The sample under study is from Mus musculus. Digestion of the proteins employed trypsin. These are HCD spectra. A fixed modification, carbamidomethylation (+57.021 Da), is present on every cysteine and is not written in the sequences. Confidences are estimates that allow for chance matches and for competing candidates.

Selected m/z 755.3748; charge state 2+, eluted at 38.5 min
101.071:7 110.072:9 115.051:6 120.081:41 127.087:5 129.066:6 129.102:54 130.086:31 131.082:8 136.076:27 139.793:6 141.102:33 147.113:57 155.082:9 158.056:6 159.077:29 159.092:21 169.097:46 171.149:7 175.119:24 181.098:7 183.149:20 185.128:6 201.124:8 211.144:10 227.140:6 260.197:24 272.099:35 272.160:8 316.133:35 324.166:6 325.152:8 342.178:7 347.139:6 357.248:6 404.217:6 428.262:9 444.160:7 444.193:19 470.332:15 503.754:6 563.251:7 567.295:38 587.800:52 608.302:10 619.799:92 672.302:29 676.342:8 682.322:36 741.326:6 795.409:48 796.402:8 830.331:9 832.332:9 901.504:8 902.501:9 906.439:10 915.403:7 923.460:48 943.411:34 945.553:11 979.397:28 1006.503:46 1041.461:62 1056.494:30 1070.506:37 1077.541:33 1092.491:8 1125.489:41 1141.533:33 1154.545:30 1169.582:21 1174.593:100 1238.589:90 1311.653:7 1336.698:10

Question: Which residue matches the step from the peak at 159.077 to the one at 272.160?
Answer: Delta = 113.083; match: leucine or isoleucine (L/I) (residue mass 113.084).

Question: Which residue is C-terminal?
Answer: That is lysine (K).

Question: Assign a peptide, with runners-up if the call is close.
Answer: {"SAIPAM[+15.9949]QLDCFIK": 0.99}

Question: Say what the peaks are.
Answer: 101.071 = Q immonium; 120.081 = F immonium; 129.102 = y1-H2O; 130.086 = y1-NH3; 131.082 = a2; 147.113 = y1; 159.077 = b2; 260.197 = y2; 272.160 = b3; 316.133 = PAM[+15.9949] internal; 347.139 = AM[+15.9949]Q internal; 444.193 = PAM[+15.9949]Q internal; 567.295 = y4; 587.800 = y10-CH4SO++; 619.799 = y10++; 672.302 = PAM[+15.9949]QLD internal; 676.342 = y11++; 682.322 = y5; 795.409 = y6; 906.439 = y7-NH3; 923.460 = y7; 1006.503 = y8-CH4SO; 1070.506 = y8; 1077.541 = y9-CH4SO; 1141.533 = y9; 1174.593 = y10-CH4SO; 1238.589 = y10

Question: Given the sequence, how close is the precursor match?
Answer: The calculated value is m/z 755.3756, and the resulting error is -1.1 ppm.

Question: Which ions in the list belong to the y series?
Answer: y1, y2, y4, y5, y6, y7, y8, y9, y10 and y11.